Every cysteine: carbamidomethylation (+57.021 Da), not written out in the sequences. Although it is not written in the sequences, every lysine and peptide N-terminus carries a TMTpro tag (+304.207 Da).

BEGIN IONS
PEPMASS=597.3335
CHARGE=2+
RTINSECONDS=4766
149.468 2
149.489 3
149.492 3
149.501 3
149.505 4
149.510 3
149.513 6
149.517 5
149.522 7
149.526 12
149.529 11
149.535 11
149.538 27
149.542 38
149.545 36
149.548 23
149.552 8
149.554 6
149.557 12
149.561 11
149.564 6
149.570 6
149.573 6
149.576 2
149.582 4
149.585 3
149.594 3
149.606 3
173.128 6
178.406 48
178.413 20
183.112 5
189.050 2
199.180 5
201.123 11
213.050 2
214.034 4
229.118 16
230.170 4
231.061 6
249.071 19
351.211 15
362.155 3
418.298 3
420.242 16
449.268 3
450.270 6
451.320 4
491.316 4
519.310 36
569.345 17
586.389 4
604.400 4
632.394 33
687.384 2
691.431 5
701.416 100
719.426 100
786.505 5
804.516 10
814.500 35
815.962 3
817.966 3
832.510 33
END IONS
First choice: DVLSIIDD, 0.98
Modifications: only the fixed ones; Elemental formula: C46[13C]7H89N9[15N]2O19; Monoisotopic mass: 1192.6512 Da; Mass error: +1.1 ppm; Share of listed intensity explained: 52%; Observed mass: 1192.652 Da; Termini: one end was not made by the enzyme; Stretches of unproven order: none
Ions assigned:
173.128 → internal-LS-CO
183.112 → internal-LS-H2O
201.123 → internal-LS
229.118 → internal-ID
231.061 → y2-H2O
249.071 → y2
362.155 → y3
420.242 → b1
491.316 → a2
519.310 → b2
604.400 → a3
632.394 → b3
691.431 → a4
701.416 → b4-H2O
719.426 → b4
804.516 → a5
814.500 → b5-H2O
832.510 → b5

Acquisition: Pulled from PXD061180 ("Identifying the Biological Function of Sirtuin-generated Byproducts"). The origin of the sample is Homo sapiens. Sample conditions: strain: HCT116; material: cell lysate; extract: soluble fraction after 48-58 °C heat gradient; multiplexed treatments: water control, O-acetyl-ADP-ribose, ADP-ribose, nicotinamide, NAD, AMP (1 mM each). Cleavage enzyme: trypsin. Spectra from Orbitrap Fusion Lumos, fragmentation method HCD.